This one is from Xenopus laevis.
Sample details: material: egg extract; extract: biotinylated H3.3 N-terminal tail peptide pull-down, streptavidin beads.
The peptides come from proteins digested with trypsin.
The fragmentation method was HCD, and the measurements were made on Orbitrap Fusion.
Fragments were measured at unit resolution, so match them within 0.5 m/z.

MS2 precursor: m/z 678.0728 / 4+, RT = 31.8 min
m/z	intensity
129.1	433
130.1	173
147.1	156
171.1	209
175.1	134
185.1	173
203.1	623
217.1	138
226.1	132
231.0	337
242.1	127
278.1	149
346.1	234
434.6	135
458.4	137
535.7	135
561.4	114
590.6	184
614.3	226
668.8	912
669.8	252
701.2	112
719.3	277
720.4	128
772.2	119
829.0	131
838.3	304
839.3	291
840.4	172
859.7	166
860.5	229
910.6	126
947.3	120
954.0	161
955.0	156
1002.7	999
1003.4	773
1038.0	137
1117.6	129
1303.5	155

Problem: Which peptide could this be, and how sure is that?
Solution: TEDTSTAPSTSAEKADGIDIDTEAKR
Reliability: confident

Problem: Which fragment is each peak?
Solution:
175.1: y1
203.1: a2
231.0: b2
346.1: b3
668.8: y19+++
701.2: y6-H2O
719.3: y6
720.4: y6 isotope
859.7: y16++
910.6: y17++
947.3: y8
954.0: y18++
1002.7: y19++
1038.0: y20++
1117.6: y10
1303.5: y12